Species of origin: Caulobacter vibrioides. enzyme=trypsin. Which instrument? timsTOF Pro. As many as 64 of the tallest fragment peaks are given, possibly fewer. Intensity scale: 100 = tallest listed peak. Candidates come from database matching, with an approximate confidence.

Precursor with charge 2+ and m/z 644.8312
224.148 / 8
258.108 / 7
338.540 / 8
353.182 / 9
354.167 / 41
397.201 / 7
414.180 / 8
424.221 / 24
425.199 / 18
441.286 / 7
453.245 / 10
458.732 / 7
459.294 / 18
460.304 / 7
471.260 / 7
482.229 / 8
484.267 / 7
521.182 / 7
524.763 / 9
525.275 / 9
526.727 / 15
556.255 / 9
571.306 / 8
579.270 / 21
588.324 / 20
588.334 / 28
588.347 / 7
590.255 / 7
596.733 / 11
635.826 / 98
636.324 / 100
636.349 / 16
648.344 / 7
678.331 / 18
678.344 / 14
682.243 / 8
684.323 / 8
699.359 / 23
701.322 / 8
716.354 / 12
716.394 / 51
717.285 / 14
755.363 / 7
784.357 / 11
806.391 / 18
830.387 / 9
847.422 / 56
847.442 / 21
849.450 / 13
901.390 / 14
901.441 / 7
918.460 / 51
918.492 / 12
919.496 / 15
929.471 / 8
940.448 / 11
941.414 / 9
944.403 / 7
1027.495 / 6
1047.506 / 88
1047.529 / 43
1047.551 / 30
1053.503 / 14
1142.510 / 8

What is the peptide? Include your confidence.
QLEAMQEQIAK [firm, 99%]

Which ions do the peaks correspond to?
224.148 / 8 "?"
258.108 / 7 "internal-QE"
338.540 / 8 "?"
353.182 / 9 "b3-H2O"
354.167 / 41 "b3-NH3"
397.201 / 7 "?"
414.180 / 8 "?"
424.221 / 24 "y7 2+"
425.199 / 18 "b4-NH3"
441.286 / 7 "?"
453.245 / 10 "?"
458.732 / 7 "?"
459.294 / 18 "y4"
460.304 / 7 "?"
471.260 / 7 "?"
482.229 / 8 "?"
484.267 / 7 "?"
521.182 / 7 "?"
524.763 / 9 "?"
525.275 / 9 "?"
526.727 / 15 "?"
556.255 / 9 "?"
571.306 / 8 "y5-NH3"
579.270 / 21 "?"
588.324 / 20 "?"
588.334 / 28 "y5"
588.347 / 7 "?"
590.255 / 7 "?"
596.733 / 11 "?"
635.826 / 98 "prec-H2O 2+"
636.324 / 100 "prec-NH3 2+"
636.349 / 16 "?"
648.344 / 7 "?"
678.331 / 18 "?"
678.344 / 14 "?"
682.243 / 8 "?"
684.323 / 8 "?"
699.359 / 23 "y6-NH3"
701.322 / 8 "b6"
716.354 / 12 "?"
716.394 / 51 "y6"
717.285 / 14 "?"
755.363 / 7 "?"
784.357 / 11 "?"
806.391 / 18 "?"
830.387 / 9 "b7"
847.422 / 56 "?"
847.442 / 21 "y7"
849.450 / 13 "?"
901.390 / 14 "?"
901.441 / 7 "y8-NH3"
918.460 / 51 "y8"
918.492 / 12 "?"
919.496 / 15 "?"
929.471 / 8 "?"
940.448 / 11 "?"
941.414 / 9 "b8-NH3"
944.403 / 7 "?"
1027.495 / 6 "?"
1047.506 / 88 "y9"
1047.529 / 43 "?"
1047.551 / 30 "?"
1053.503 / 14 "b9-H2O"
1142.510 / 8 "?"

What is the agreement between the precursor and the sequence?
Calculated m/z: 644.8319; error: -1.1 ppm.